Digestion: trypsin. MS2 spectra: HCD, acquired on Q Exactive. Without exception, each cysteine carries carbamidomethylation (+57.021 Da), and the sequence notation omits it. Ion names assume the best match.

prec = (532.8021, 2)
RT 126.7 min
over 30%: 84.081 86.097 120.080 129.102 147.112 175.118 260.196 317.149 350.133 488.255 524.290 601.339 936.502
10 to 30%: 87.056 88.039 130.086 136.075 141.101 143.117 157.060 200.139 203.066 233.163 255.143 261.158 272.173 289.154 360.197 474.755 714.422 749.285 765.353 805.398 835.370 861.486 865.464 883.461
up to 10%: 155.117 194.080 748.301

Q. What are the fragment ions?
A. 147.112 (y1 +K), 260.196 (y2 +L), 865.464 (y7), 936.502 (y8 +A), 200.139 (b2 +KA), 129.102 (y1-18), 130.086 (y1-17), 524.290 (precursor-17^2), 84.081 (immonium K-17), 86.097 (immonium L/I), 120.080 (immonium F)

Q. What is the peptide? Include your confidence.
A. KASFEIELK (99%)
Apparently also in the isolation window: SDFLLQGQR, charge 2, m/z 532.28; its peaks: 175.118 (y1), 203.066 (b2), 350.133 (b3), 360.197 (y3), 488.255 (y4), 601.339 (y5), 714.422 (y6), 861.486 (y7)